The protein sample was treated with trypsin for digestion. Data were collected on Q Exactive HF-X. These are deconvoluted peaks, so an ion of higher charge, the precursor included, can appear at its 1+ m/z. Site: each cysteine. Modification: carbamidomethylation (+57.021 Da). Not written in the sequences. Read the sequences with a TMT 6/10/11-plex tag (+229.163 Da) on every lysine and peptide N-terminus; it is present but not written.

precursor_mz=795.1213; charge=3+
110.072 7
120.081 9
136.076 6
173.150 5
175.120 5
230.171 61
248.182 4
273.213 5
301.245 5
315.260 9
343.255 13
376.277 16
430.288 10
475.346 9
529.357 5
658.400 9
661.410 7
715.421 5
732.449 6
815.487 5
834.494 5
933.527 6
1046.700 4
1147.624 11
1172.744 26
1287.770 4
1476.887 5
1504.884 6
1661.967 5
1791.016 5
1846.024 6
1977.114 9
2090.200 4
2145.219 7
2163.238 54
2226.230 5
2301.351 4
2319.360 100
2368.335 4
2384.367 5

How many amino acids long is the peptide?
16 residues long.

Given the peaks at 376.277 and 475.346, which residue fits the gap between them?
A residue mass of 99.068, that of valine (V), matches the observed gap of 99.069.

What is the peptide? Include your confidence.
LSVEGFAVDKM(+15.99)AGEVK, confident

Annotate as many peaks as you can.
  120.081 imm. F
  230.171 intact tag
  315.260 a1
  343.255 b1
  376.277 y1
  430.288 b2
  475.346 y2
  529.357 b3
  658.400 b4
  661.410 y4
  715.421 b5
  732.449 y5
  815.487 y6-CH4SO
  933.527 b7
  1147.624 b9
  1172.744 y7-CH4SO
  1287.770 y8-CH4SO
  1476.887 a10
  1504.884 b10
  1661.967 y12-CH4SO
  1791.016 y13-CH4SO
  1977.114 y15-CH4SO

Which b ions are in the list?
b1, b2, b3, b4, b5, b7, b9 and b10.

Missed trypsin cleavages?
The enzyme failed to cut after K10, giving a count of 1.

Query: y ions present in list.
y1, y2, y4 and y5.